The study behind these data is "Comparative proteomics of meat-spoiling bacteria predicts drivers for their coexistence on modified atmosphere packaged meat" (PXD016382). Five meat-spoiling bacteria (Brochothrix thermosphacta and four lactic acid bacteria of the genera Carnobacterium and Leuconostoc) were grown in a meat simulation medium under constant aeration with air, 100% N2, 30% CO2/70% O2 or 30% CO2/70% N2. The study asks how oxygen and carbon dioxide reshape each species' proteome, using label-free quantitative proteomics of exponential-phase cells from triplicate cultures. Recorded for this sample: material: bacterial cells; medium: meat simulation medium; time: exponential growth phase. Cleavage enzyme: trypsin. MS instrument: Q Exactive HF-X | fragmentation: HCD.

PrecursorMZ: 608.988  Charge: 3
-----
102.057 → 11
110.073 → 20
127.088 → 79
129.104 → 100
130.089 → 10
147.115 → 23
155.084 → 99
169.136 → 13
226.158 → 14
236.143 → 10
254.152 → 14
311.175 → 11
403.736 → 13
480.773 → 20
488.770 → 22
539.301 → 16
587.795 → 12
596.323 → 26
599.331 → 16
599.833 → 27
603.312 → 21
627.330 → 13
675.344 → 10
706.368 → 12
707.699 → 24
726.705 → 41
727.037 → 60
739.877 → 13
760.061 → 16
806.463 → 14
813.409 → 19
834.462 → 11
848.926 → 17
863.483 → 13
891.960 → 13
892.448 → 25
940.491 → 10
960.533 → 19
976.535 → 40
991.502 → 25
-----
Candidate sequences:
- KAFTGEEVEKTEVTEK - 0.90
Molecular formula: C79H129N19O30
Bonds covered: 8 of 15
Protein's organism: Carnobacterium maltaromaticum
Observed mass: 1823.942 Da
Order not shown by the fragments: T4-E6, E7-E9, T11-E12, V13-E15
Marked peaks: 147.115: y1 | 706.368: y6 | 834.462: y7 | 596.323: y10²⁺ | 739.877: y13²⁺ | 813.409: y14²⁺ | 848.926: y15²⁺ | 991.502: b9 | 675.344: b12²⁺ | 129.104: y1-H2O | 130.089: y1-NH3 | 587.795: y10-NH3²⁺ | 603.312: precursor-NH3³⁺ | 102.057: imm. E